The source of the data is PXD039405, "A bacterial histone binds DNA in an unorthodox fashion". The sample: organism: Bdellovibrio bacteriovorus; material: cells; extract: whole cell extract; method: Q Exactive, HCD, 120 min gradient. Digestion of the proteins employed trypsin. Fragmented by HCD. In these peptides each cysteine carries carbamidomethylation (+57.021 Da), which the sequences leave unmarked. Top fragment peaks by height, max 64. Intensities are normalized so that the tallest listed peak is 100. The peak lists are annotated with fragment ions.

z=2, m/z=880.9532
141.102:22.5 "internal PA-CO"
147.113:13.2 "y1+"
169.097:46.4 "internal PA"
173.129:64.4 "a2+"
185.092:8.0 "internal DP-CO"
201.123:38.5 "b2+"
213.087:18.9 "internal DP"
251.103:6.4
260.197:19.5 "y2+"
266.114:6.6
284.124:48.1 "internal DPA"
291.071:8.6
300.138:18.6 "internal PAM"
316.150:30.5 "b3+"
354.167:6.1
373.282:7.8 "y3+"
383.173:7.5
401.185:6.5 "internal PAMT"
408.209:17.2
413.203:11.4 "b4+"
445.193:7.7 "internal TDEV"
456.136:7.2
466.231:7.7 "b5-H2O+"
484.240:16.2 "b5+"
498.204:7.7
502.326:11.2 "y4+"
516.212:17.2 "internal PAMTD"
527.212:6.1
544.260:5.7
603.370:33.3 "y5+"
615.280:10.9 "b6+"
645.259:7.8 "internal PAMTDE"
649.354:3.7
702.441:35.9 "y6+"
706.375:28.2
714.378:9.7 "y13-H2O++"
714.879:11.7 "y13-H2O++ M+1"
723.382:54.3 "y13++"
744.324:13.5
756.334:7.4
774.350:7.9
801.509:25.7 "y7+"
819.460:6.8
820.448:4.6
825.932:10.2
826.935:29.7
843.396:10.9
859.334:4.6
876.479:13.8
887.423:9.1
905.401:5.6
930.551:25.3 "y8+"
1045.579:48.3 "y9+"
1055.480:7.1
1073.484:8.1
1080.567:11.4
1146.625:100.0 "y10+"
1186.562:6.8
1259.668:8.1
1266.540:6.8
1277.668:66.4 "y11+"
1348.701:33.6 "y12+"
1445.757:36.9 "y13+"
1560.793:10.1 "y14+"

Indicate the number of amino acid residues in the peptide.
Length: 16 residues.

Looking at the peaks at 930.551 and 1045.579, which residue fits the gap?
They sit 115.028 apart, and that matches aspartate (D) (residue mass 115.027).

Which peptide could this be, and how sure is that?
SLDPAMTDEVVTEIIK [0.99]

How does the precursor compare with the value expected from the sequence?
The theoretical m/z is 880.9530, which gives an error of +0.3 ppm.